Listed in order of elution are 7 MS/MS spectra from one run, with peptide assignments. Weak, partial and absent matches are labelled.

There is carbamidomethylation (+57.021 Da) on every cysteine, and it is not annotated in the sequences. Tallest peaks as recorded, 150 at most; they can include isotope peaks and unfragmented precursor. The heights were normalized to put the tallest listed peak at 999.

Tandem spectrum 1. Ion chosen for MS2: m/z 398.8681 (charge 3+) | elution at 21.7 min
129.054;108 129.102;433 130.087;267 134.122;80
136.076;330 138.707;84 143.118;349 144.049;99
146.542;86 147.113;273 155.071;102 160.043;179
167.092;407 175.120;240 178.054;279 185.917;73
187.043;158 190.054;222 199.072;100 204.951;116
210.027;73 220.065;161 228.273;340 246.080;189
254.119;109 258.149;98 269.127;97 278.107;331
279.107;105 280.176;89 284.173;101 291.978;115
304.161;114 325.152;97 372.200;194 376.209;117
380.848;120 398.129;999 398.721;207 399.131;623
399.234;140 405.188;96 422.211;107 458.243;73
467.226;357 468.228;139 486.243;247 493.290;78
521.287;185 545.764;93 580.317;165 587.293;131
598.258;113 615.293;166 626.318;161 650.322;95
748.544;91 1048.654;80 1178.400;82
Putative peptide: RTNNELYER [highly likely, 95%]
Monoisotopic mass: 1193.5789 Da; Precursor mass error: +3.0 ppm; Order not fixed by the main ion series: R1-N3
Explained peaks: 467.226 y3, 136.076 imm(Y), 486.243 b4, 175.120 y1, 372.200 b3, 615.293 b5, 468.228 y3 13C, 587.293 a5, 304.161 y2, 598.258 b5-NH3

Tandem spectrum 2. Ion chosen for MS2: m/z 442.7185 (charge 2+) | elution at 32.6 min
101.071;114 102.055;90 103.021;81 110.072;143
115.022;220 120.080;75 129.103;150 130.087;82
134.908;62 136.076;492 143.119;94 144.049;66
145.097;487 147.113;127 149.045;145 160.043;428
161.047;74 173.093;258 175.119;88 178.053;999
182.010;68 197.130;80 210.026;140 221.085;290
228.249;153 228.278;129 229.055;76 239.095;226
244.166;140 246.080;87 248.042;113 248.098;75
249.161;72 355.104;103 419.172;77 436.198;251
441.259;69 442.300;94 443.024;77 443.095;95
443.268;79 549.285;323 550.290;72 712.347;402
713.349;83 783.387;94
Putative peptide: TAYLTCR [highly likely, 95%]
Monoisotopic mass: 883.4222 Da; Precursor mass error: +0.3 ppm; Order not fixed by the main ion series: T5-C6
Explained peaks: 136.076 imm(Y), 145.097 a2, 712.347 y5, 549.285 y4, 173.093 b2, 436.198 y3, 783.387 y6, 175.119 y1, 713.349 y5 13C, 419.172 y3-NH3, 550.290 y4 13C

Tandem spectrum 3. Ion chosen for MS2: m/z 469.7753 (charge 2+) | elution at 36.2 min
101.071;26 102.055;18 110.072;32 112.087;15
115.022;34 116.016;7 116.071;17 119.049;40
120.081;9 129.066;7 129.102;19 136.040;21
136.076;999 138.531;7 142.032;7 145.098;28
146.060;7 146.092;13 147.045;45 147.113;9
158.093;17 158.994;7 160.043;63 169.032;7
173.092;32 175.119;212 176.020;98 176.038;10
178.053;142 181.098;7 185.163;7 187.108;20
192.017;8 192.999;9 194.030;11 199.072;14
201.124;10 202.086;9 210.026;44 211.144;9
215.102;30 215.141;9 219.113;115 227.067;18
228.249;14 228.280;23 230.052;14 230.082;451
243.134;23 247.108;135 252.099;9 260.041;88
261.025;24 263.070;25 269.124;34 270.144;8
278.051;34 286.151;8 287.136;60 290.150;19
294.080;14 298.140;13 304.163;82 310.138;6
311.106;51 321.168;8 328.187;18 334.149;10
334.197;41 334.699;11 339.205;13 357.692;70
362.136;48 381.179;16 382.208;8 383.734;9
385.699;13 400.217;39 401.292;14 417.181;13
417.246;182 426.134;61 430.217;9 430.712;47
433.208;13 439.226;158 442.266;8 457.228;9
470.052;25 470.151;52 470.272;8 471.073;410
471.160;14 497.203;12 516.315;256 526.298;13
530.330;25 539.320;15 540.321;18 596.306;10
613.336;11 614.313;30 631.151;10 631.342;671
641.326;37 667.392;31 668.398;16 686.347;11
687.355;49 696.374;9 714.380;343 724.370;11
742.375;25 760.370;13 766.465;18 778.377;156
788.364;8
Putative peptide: TAVHELLR [about even, 60%]
Explained peaks: 175.119 y1, 334.197 y5^2+, 110.072 imm(H), 173.092 b2, 667.392 y5, 145.098 a2, 530.330 y4, 766.465 y6, 102.055 imm(E), 158.093 y1-NH3, 668.398 y5 13C, 112.087 imm(R-NH3), 401.292 y3, 334.699 y5^2+ 13C, 383.734 y6^2+

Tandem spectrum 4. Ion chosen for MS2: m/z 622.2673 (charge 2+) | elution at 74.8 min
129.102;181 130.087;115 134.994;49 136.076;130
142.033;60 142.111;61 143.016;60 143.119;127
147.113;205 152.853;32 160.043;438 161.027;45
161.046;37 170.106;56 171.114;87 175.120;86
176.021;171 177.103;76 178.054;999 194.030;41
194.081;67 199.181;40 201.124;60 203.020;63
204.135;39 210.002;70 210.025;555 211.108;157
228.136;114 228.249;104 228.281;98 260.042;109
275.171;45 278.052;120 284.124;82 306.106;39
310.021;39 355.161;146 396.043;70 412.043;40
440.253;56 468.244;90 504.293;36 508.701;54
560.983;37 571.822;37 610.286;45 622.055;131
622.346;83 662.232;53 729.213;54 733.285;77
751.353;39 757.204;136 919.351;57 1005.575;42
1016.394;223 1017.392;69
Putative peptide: unassigned

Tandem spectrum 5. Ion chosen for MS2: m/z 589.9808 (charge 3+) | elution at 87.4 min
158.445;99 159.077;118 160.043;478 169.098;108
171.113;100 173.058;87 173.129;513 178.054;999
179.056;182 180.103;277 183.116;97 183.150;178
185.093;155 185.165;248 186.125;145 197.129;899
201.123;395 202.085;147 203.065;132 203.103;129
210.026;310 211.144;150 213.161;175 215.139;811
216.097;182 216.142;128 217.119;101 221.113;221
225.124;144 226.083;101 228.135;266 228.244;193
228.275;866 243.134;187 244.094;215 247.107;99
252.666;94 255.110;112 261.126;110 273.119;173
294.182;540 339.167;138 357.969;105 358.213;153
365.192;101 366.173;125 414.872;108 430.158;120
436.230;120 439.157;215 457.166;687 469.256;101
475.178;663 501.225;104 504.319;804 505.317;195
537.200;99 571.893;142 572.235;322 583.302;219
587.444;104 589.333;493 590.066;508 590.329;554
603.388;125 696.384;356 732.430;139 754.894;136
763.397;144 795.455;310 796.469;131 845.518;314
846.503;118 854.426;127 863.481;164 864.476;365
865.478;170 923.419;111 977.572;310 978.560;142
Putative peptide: ELNESNHVLEVPIFK [highly likely, 85%]
Monoisotopic mass: 1766.9203 Da; Precursor mass error: +0.2 ppm; Order not fixed by the main ion series: E1-L2, N3-V8, P12-I13, F14-K15
Explained peaks: 215.139 a2, 504.319 y4, 294.182 y2, 845.518 y7, 505.317 y4 13C, 243.134 b2, 358.213 internal-PIF, 225.124 b2-H2O, 763.397 y13^2+, 732.430 y6, 339.167 b3-H2O, 754.894 y13-NH3^2+, 216.142 a2 13C, 603.388 y5, 923.419 b8, 252.666 y4^2+

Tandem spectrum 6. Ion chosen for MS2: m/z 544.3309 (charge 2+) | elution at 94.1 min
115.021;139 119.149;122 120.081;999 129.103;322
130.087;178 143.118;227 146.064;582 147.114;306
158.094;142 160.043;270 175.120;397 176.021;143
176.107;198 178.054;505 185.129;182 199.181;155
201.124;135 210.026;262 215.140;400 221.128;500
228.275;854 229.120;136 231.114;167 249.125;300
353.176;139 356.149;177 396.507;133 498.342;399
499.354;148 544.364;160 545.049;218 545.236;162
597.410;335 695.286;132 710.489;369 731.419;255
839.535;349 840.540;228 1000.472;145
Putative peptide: FTEIVPILR [highly likely, 95%]
Monoisotopic mass: 1086.6437 Da; Precursor mass error: +3.2 ppm; Order not fixed by the main ion series: F1-T2, P6-L8
Explained peaks: 120.081 imm(F), 221.128 a2, 498.342 y4, 175.120 y1, 710.489 y6, 839.535 y7, 597.410 y5, 249.125 b2, 840.540 y7 13C, 231.114 b2-H2O, 158.094 y1-NH3

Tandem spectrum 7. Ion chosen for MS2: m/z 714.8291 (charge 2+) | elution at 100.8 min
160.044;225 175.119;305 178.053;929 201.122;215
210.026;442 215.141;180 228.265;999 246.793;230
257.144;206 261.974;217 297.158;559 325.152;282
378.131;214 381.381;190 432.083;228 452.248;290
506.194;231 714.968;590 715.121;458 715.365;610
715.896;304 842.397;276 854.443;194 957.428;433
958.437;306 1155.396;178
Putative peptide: no confident match

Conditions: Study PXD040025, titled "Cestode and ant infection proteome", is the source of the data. organism=Temnothorax nylanderi. Peptides were generated by digestion with trypsin. Precursors were fragmented using HCD; instrument: Q Exactive HF.